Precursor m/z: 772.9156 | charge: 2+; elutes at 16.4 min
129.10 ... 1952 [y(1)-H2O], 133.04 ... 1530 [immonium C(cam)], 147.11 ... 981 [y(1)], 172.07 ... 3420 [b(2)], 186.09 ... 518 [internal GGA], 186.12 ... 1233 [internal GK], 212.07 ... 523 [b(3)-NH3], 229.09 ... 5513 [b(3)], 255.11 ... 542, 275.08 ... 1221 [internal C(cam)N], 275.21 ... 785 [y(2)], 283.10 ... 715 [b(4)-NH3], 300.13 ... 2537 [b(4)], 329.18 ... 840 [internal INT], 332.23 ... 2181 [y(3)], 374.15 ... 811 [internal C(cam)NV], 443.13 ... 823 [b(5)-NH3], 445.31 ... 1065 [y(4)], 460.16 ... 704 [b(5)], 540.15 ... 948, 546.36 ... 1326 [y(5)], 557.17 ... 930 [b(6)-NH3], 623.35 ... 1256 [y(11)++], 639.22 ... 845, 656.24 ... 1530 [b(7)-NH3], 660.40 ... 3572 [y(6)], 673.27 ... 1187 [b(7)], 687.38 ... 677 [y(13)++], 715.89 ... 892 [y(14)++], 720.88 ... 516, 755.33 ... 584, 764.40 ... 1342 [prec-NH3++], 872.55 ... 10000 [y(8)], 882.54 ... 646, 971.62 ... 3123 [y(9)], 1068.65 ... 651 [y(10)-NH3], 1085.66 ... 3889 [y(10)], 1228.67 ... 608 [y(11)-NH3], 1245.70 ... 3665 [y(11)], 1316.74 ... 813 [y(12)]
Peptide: NGGAC(cam)NVVINTLGKK - 99%
Molecular formula: C64H113N21O21S; Precursor error: +1.7 ppm; Intensity explained: 94%; Bond coverage: 13 of 14; Neutral mass: 1543.817 Da; Residues whose order the peaks leave open: V8-I9

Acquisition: Digestion protease: trypsin. Spectra from Orbitrap Exploris 480.